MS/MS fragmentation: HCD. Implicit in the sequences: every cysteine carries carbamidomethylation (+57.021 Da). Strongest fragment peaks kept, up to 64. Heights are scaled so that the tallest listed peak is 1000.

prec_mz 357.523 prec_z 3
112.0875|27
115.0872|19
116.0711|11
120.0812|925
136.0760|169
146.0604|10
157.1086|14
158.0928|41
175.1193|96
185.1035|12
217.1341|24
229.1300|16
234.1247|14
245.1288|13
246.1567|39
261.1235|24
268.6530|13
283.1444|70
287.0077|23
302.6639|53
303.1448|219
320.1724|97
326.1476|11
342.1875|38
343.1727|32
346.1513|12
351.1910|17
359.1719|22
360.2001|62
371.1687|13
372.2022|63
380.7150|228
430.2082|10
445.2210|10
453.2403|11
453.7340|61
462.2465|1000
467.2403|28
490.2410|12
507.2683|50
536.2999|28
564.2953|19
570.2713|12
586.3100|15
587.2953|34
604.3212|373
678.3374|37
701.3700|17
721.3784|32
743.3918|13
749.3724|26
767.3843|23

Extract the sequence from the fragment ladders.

Precursor: m/z 357.523; charge: 3+; neutral mass: 1069.547 Da.

y series (read from the C-terminus; start 19.018, water plus a proton):
y1 175.1193: +156.1015 = R
y2 246.1567: +71.0374 = A
y3 360.2001: +114.0434 = N
y4 507.2683: +147.0682 = F
y5 604.3212: +97.0529 = P
What is left from the last y ion to MH+: 466.23 = an unassigned stretch

b series read N-terminus first; origin at a proton (1.007):
b(n) 467.2403: +466.2330 = an unassigned stretch
b(n) 564.2953: +97.0550 = P

These singly charged ions give only part of the sequence: [466.2330]PFNAR.

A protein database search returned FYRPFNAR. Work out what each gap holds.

466.2330 Da is FYR, whose residues add up to 466.233.
Calculated mass 1069.546 Da; observed 1069.547 Da.

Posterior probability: 99%
Peak assignments:
y(1): 175.12
y(2): 246.16
y(3): 360.20
y(4): 507.27
y(5): 604.32
y(5) 2+: 302.66
y(6) 2+: 380.72
y(7) 2+: 462.25
b(3): 467.24
b(3) 2+: 234.12
b(4): 564.30
y(1)-H2O: 157.11
y(1)-NH3: 158.09
y(2)-NH3: 229.13
y(3)-H2O: 342.19
y(3)-NH3: 343.17
y(4)-NH3: 490.24
y(5)-NH3: 587.30
y(6)-NH3: 743.39
y(6)-NH3 2+: 372.20
y(7)-NH3 2+: 453.73
a(2): 283.14
a(4): 536.30
int. PF-CO: 217.13
int. PF: 245.13
int. YR: 320.17
int. PFN: 359.17
int. PFNA: 430.21
imm(R-NH3): 112.09
imm(F): 120.08
imm(Y): 136.08